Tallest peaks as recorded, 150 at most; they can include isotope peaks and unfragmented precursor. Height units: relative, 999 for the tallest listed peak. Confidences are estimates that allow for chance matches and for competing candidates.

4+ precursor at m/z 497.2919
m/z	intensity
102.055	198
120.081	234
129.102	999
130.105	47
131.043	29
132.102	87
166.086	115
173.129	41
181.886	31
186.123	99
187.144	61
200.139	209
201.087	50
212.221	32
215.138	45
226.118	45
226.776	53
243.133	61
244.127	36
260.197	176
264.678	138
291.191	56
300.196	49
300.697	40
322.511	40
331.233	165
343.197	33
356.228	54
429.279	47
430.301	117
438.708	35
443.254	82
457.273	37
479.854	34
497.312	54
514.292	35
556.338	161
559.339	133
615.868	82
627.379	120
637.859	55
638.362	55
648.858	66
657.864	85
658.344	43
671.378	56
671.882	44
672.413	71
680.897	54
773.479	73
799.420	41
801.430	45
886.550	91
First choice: VGKASLAETDKITLEVAKL
P(correct): 0.99
Molecular formula: C88H156N22O29
Error: -1.2 ppm
Backbone bonds with an ion: 13 of 18
Measured neutral mass: 1985.138 Da
Peak identities:
132.102,y1
260.197,y2
331.233,y3
430.301,y4
559.339,y5
773.479,y7
886.550,y8
615.868,y11^2
356.228,b4
443.254,b5
556.338,b6
627.379,b7
657.864,b13^2
671.378,y12-H2O^2
648.858,b13-H2O^2
129.102,a2
186.123,int. GK
187.144,int. IT-CO
200.139,int. KA
201.087,int. AE
215.138,int. IT
243.133,int. LE
244.127,int. DK
343.197,int. ASLA
102.055,immonium E
130.105,a2 iso1
671.882,y12-H2O^2 iso1

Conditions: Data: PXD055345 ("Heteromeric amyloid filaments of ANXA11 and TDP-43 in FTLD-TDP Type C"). The sample analysed here came from Homo sapiens. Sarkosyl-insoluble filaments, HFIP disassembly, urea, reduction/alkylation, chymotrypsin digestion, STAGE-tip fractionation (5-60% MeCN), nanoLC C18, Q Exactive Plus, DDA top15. Digestion was done with chymotrypsin. Instrument used: Q Exactive Plus. Fragmentation used: HCD.